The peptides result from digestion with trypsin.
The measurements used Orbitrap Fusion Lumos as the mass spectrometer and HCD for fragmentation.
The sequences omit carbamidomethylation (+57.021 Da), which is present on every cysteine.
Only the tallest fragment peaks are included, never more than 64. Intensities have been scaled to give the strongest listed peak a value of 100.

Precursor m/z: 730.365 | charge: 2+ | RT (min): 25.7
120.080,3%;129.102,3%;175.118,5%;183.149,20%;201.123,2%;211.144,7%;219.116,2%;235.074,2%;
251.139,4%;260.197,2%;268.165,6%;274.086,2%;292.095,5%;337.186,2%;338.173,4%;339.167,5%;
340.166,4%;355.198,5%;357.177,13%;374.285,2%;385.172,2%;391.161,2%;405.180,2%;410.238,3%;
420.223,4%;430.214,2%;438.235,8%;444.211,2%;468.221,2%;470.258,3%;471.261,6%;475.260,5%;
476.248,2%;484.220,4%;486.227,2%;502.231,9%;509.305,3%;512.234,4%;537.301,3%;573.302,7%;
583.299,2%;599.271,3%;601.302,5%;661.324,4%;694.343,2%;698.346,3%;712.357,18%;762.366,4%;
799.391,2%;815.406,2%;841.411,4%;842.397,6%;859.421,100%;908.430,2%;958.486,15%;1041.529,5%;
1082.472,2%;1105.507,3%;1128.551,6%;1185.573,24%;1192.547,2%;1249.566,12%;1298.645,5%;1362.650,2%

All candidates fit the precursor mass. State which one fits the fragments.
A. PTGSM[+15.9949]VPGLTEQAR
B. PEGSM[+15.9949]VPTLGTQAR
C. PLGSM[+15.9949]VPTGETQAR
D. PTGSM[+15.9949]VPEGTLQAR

C, sequence PLGSM[+15.9949]VPTGETQAR. Match counts for b and y ions: 2 for A, 3 for B, 17 for C and 2 for D.

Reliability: 0.99
Explained peaks: y1 +R = 175.118, y4 +TQA = 475.260, y6 +GE = 661.324, y7 +T = 762.366, y8 +P = 859.421, y8++ = 430.214, y9 +V = 958.486, y10 +M[+15.9949] = 1105.507, y11 +S = 1192.547, y12 +G = 1249.566, y13 +L = 1362.650, b2 +PL = 211.144, b3 +G = 268.165, b4 +S = 355.198, b5 +M[+15.9949] = 502.231, b6 +V = 601.302, b7 +P = 698.346, b8 +T = 799.391, y8-H2O = 841.411, y8-NH3 = 842.397, y10-CH4SO = 1041.529, y11-CH4SO = 1128.551, y12-CH4SO = 1185.573, b4-H2O = 337.186, b5-CH4SO = 438.235, b5-H2O = 484.220, b6-CH4SO = 537.301, b6-H2O = 583.299, a2 = 183.149, a6 = 573.302, internal SM[+15.9949] = 235.074, internal GSM[+15.9949] = 292.095, internal GSM[+15.9949]V = 391.161, internal LGSM[+15.9949] = 405.180